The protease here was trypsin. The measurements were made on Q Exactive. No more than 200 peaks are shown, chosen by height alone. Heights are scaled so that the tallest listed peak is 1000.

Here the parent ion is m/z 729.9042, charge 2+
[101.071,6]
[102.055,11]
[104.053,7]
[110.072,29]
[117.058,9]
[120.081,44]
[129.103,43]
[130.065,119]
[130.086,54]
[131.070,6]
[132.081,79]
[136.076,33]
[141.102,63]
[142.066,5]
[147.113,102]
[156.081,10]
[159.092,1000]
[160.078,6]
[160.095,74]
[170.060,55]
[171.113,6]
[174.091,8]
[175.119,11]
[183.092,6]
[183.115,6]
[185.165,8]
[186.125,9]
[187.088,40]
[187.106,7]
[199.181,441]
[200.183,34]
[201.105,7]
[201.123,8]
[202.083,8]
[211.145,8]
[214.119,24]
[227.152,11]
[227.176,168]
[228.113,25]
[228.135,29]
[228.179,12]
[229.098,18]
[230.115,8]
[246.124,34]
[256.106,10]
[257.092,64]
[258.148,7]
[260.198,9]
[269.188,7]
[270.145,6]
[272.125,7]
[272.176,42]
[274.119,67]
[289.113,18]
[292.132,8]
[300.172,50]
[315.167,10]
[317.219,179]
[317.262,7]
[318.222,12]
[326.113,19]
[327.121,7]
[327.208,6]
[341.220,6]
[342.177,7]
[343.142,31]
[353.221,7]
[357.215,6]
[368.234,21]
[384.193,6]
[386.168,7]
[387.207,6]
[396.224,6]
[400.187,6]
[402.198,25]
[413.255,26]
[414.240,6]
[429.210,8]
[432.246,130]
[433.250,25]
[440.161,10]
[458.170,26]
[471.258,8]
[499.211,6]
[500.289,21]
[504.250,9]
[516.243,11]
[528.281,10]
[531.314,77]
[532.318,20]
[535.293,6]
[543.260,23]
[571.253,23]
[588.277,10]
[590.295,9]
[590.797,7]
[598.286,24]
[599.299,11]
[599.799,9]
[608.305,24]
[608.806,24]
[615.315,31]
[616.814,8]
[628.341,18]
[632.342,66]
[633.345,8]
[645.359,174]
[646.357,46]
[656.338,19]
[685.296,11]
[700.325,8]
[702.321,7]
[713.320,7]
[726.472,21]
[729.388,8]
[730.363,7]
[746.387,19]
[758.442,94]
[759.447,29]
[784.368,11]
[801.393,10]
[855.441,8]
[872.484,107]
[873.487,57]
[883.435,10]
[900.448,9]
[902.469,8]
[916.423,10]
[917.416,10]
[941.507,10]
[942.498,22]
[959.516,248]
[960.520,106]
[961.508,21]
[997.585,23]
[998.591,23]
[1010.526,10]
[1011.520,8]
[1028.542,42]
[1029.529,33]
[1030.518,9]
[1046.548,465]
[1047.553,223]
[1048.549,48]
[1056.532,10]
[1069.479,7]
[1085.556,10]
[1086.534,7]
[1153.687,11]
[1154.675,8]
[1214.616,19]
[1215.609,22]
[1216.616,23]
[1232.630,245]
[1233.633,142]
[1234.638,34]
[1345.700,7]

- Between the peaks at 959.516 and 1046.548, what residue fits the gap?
  Measured gap 87.032 versus residue mass 87.032: a match to serine (S).

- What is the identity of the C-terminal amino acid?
  Residue: lysine (K).

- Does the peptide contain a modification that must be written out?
  The answer is no.

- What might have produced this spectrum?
  LLWSSNLNVDGIK
Posterior probability: 0.99
Alternative assignments: -

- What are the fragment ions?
  imm(W): 159.092
y10+: 1046.548
a2+: 199.181
y9+: 959.516
y11+: 1232.630
y10+ isotope: 1047.553
y3+: 317.219
y6+: 645.359
b2+: 227.176
y11+ isotope: 1233.633
y4+: 432.246
y8+: 872.484
y9+ isotope: 960.520
y1+: 147.113
y7+: 758.442
y5+: 531.314
imm(W) isotope: 160.095
internal-WS: 274.119
y8+ isotope: 873.487
y1-NH3+: 130.086
internal-LW: 300.172
y10+ 2nd isotope: 1048.549
y6+ isotope: 646.357
y1-H2O+: 129.103
internal-LW-CO: 272.176
y10-H2O+: 1028.542
internal-WS-CO: 246.124
a2+ isotope: 200.183
y11+ 2nd isotope: 1234.638
y10-NH3+: 1029.529
internal-NL: 228.135
y7+ isotope: 759.447
b3+: 413.255
internal-SSNL: 402.198
y4+ isotope: 433.250
y11-NH3++ isotope: 608.806
internal-NV: 214.119
y11-NH3++: 608.305
y11-NH3+ isotope: 1216.616
y11-NH3+: 1215.609
y9-NH3+: 942.498
b4+: 500.289
y5+ isotope: 532.318
y11-H2O+: 1214.616
internal-SSN: 289.113
y3+ isotope: 318.222
b2+ isotope: 228.179
b9-NH3+: 1010.526
internal-WS-H2O: 256.106
internal-SNL: 315.167
y9-H2O+: 941.507
internal-NV-CO: 186.125
y2+: 260.198
y11++: 616.814
internal-SN: 202.083
internal-SNLN: 429.210
y9-H2O++: 471.258
internal-VDG: 272.125
internal-NVDG: 386.168
internal-NLN: 342.177
internal-GI: 171.113

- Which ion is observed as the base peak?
  The peak at m/z 159.092 is imm(W): the immonium ion of tryptophan.

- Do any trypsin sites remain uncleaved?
  Count: 0.

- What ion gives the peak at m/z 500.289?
  m/z 500.289 is assigned as b4+, that is, the first 4 residues (LLWS), charge 1+.

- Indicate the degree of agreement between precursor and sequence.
  Using the theoretical m/z of 729.9012, one obtains an error of +4.1 ppm.